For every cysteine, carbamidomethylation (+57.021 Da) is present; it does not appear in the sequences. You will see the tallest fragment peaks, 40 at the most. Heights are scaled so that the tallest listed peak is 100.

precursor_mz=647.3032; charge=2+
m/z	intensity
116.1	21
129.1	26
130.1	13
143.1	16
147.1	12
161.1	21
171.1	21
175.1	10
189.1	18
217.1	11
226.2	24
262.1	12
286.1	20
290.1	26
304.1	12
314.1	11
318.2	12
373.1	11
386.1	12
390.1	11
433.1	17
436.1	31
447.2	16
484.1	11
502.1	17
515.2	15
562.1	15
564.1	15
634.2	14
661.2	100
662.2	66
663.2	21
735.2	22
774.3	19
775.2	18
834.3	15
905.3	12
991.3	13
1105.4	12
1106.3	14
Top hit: STDSEIPKCEK
Probability: 0.99
PTMs: only the fixed ones | Chemical formula: C52H88N14O22S | Calculated monoisotopic mass: 1292.5918 Da | Explained intensity: 43% | Bond coverage: 7 of 10
Ion assignments:
| m/z | ion |
|---|---|
| 147.1 | y1 |
| 436.1 | y3 |
| 564.1 | y4 |
| 661.2 | y5 |
| 774.3 | y6 |
| 1105.4 | y9 |
| 189.1 | b2 |
| 304.1 | b3 |
| 129.1 | y1-H2O |
| 171.1 | b2-H2O |
| 286.1 | b3-H2O |
| 373.1 | b4-H2O |
| 502.1 | b5-H2O |
| 161.1 | a2 |

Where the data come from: Sample: Plasmodium berghei anka. Sample conditions: strain: ANKA; extract: anti-HA co-immunoprecipitation. Fragment m/z values are accurate only to about 0.5.